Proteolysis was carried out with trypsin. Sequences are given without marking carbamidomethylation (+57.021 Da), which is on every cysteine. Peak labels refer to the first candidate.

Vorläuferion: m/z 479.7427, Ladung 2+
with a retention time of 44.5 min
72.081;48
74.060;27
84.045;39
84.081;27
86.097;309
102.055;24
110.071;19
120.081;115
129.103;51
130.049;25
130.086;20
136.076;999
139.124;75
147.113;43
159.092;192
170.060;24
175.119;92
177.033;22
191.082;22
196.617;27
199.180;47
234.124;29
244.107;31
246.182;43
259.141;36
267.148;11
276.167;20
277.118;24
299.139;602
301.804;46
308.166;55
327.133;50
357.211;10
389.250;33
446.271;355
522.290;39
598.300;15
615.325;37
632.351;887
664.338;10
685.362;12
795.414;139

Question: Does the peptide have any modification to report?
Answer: No, nothing to report.

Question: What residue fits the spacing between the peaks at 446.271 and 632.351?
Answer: The residue matching the gap of 186.080 is tryptophan (W), residue mass 186.079.

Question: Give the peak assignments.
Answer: 74.060 [T immonium] | 86.097 [L/I immonium] | 136.076 [Y immonium] | 159.092 [W immonium] | 175.119 [y1+] | 244.107 [WG internal] | 259.141 [y2-NH3+] | 276.167 [y2+] | 299.139 [a2+] | 308.166 [y5-NH3++] | 327.133 [b2+] | 389.250 [y3+] | 446.271 [y4+] | 615.325 [y5-NH3+] | 632.351 [y5+] | 795.414 [y6+]

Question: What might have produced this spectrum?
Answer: YYWGLTR [confident, 99%]

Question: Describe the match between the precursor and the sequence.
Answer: Calculated m/z: 479.7427; error: 0.0 ppm.

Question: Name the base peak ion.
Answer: Ion: Y immonium. m/z: 136.076. Corresponds to the immonium ion of tyrosine.

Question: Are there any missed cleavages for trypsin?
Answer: There are none.